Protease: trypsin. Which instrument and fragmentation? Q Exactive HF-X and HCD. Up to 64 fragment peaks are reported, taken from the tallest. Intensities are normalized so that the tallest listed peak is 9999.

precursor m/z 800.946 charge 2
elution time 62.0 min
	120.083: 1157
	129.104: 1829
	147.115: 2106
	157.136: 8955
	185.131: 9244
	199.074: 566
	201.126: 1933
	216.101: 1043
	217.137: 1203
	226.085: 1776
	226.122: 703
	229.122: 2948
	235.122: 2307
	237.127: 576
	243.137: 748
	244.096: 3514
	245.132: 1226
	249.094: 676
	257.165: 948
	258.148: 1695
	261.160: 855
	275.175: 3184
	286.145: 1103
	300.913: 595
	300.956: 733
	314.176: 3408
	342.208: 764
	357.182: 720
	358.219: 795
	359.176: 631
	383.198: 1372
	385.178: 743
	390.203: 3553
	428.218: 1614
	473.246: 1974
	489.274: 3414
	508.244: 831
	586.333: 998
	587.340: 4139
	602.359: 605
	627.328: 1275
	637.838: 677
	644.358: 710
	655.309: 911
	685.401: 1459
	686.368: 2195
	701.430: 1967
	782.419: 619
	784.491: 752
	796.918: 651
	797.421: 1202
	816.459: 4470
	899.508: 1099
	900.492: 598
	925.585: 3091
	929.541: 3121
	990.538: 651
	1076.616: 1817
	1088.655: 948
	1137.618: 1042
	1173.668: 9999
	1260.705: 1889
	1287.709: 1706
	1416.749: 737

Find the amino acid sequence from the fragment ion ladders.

Precursor neutral mass is 1599.877 Da (m/z 800.946, charge state 2+).

With water plus a proton (19.018) as the starting point, the y ladder from the C-terminus reads:
y1 147.115: +128.097 = K
y2 275.175: +128.060 = Q
y3 390.203: +115.028 = D
y4 489.274: +99.071 = V
y6 701.430: +212.156 = a gap that fits L/I + V (order open)
y7 816.459: +115.029 = D
y8 929.541: +113.082 = L/I
y9 1076.616: +147.075 = F
y10 1173.668: +97.052 = P
y11 1287.709: +114.041 = N
y12 1416.749: +129.040 = E
From the last y ion to the intact peptide (MH+): 184.14 = a gap that fits A + L/I (order open)

b series read N-terminus first; origin at a proton (1.007):
b2 185.131: +184.124 = a gap that fits A + L/I (order open)
b3 314.176: +129.045 = E
b4 428.218: +114.042 = N

From these steps alone: (184.124 Da)ENPFLD(212.156 Da)VDQK. Mass does not tell L from I, so L stands for either.

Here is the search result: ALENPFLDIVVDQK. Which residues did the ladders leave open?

184.124 Da is AL, whose residues add up to 184.121.
212.156 Da is IV, whose residues add up to 212.152.
Peptide mass: 1599.851 Da (calculated).

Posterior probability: 0.98
Peak annotations:
- 120.083: F immonium
- 129.104: y1-H2O
- 147.115: y1
- 157.136: a2
- 185.131: b2
- 216.101: int EN-CO
- 217.137: int PF-CO
- 226.085: int EN-H2O
- 243.137: int LE
- 244.096: int EN
- 245.132: int PF
- 257.165: y2-H2O
- 258.148: y2-NH3
- 275.175: y2
- 314.176: b3
- 357.182: int LEN
- 358.219: int PFL
- 359.176: int NPF
- 390.203: y3
- 428.218: b4
- 473.246: int PFLD
- 489.274: y4
- 508.244: b5-NH3
- 586.333: int PFLDI
- 587.340: y10++
- 644.358: y11++
- 685.401: int PFLDIV
- 701.430: y6
- 816.459: y7
- 929.541: y8
- 1076.616: y9
- 1173.668: y10
- 1287.709: y11
- 1416.749: y12
Apparently also in the isolation window: DLIGDYPIINLEVK (2+, m/z 801.46): b2 229.122, b3 342.208, y5 602.359, y8 925.585, y9 1088.655, y11 1260.705